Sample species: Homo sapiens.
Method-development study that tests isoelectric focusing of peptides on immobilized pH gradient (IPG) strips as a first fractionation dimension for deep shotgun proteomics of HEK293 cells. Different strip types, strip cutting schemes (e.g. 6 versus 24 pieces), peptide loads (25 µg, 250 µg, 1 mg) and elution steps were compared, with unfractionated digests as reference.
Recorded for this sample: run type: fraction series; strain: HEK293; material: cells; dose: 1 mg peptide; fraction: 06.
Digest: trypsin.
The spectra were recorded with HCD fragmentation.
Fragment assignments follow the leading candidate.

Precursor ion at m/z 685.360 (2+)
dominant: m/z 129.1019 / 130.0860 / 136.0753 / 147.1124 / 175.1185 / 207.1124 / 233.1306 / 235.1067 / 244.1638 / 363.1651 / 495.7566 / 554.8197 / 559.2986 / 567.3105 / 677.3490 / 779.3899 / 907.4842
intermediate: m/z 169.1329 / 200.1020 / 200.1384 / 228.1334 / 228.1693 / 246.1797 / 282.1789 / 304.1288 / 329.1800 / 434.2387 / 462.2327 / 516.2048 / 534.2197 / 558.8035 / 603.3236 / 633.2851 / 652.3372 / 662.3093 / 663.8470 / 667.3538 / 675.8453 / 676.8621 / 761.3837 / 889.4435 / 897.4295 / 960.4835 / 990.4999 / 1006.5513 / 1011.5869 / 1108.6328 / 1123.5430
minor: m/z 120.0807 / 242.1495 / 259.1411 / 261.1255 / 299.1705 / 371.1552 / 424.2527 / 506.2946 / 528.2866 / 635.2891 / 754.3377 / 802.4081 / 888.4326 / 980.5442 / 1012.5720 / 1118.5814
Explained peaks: y1 +K at 147.1124; y2 +V at 246.1797; y5 +GTY at 567.3105; y7 +PD at 779.3899; y8 +K at 907.4842; y9 +V at 1006.5513; y11^2 +AQ at 603.3236; b2 +YA at 235.1067; b3 +Q at 363.1651; b4 +V at 462.2327; b7 +KPD at 802.4081; b10 +GTY at 1123.5430; y1-H2O at 129.1019; y1-NH3 at 130.0860; y2-H2O at 228.1693; y7-H2O at 761.3837; y10-H2O^2 at 558.8035; y10-NH3^2 at 559.2986; a2 at 207.1124; a4 at 434.2387; internal AQ at 200.1020; internal QV-CO at 200.1384; internal QV at 228.1334; internal AQV at 299.1705; internal PDGT at 371.1552; internal PDGTY at 534.2197; internal PDGTYV at 633.2851; imm. Y at 136.0753
Top candidate: YAQVKPDGTYVK with an M+1 precursor, probability 0.90
Modified residues: none
Monoisotopic mass: 1367.7085 Da
Matched intensity: 60%
Backbone bonds with an ion: 8 of 11
Protein match: Peroxisomal acyl-coenzyme A oxidase 1 (ACOX1, Q15067)
Position in protein: 256-267
Species: Homo sapiens
Precursor neutral mass: 1368.705 Da (M+1 peak)